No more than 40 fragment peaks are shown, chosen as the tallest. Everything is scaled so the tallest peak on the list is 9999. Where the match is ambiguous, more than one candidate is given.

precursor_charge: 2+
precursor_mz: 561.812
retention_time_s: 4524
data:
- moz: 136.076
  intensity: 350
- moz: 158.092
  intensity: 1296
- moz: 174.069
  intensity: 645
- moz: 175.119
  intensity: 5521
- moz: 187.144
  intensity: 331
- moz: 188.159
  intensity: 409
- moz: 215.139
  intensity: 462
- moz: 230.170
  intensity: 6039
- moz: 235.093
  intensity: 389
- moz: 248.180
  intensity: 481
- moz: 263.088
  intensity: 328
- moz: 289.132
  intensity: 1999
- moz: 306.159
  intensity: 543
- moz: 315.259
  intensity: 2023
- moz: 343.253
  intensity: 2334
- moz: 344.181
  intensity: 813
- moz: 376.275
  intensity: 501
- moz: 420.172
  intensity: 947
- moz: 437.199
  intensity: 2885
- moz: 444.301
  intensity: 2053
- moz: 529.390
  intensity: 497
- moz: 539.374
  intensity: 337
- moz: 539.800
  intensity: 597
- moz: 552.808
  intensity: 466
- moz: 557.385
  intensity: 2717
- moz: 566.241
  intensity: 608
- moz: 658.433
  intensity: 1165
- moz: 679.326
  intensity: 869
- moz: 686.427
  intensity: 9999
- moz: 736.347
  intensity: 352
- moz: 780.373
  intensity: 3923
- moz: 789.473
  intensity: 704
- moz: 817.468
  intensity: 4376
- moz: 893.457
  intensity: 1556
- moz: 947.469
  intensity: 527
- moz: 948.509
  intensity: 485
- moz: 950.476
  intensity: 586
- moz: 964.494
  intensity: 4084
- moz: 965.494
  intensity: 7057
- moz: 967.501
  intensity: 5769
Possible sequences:
- (+229.16)-ITLEMMR	99%
Modifications: a TMT 6/10/11-plex tag on the N-terminus
Elemental formula: C45[13C]4H88N11[15N]O13S2
Calculated mass: 1121.6140 Da
Intensity explained: 70%
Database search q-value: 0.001
Assigned peaks: 158.092 (y1-NH3) | 175.119 (y1) | 187.144 (int. TL-CO) | 215.139 (int. TL) | 230.170 (cleaved tag) | 235.093 (int. MM-CO) | 263.088 (int. MM) | 289.132 (y2-NH3) | 306.159 (y2) | 315.259 (a1) | 343.253 (b1) | 344.181 (int. TLE) | 420.172 (y3-NH3) | 437.199 (y3) | 444.301 (b2) | 529.390 (a3) | 539.374 (b3-H2O) | 552.808 (prec-H2O 2+) | 557.385 (b3) | 566.241 (y4) | 658.433 (a4) | 679.326 (y5) | 686.427 (b4) | 780.373 (y6) | 789.473 (a5) | 817.468 (b5) | 948.509 (b6)

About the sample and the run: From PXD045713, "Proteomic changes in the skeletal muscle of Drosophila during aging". Material from Drosophila melanogaster was analysed. Conditions of this sample: run type: fraction series; strain: w1118; material: thorax (skeletal muscle), male; mixed conditions: age 1 week and 8 weeks; fraction: 3. Proteolysis: trypsin. The mass spectrometer used was Orbitrap Fusion, with HCD as the fragmentation method.